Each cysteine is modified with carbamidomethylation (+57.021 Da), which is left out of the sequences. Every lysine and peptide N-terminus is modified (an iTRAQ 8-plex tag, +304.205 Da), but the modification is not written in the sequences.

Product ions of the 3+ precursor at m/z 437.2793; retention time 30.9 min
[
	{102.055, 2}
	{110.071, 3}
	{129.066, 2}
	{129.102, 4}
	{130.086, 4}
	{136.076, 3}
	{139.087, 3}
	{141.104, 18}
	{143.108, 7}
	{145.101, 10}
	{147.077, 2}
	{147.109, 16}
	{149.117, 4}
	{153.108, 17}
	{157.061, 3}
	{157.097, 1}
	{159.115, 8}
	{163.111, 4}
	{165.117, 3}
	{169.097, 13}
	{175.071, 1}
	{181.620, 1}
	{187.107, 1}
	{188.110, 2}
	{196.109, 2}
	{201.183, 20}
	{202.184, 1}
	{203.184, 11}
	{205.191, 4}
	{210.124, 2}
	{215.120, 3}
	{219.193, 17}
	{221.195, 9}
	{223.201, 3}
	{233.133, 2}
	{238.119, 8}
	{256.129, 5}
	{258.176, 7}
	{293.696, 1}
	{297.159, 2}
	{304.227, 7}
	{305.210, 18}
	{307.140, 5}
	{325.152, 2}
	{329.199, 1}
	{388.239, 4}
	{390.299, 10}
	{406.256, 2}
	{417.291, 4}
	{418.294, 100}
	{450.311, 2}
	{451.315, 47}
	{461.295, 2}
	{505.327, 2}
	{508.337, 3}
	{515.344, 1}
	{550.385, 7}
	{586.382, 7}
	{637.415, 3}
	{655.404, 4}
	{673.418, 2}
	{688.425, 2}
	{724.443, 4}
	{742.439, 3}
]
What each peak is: [(238.12, "int(PAS-H2O)"), (256.13, "int(PAS)"), (305.21, "cleaved tag"), (390.30, "a1+"), (418.29, "b1+"), (451.32, "y1+"), (515.34, "b2+"), (550.39, "y2+"), (586.38, "b3+"), (637.42, "y3+"), (655.40, "b4-H2O+"), (673.42, "b4+"), (724.44, "y4+"), (742.44, "b5-H2O+")]
Putative peptide: LPASSVK
How sure: favoured
Could also be: IPASSVK [outside chance]

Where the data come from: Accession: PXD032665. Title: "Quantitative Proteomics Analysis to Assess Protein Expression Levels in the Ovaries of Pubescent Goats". The sample was taken from Capra hircus. The protein sample was treated with trypsin for digestion. Run on Q Exactive HF.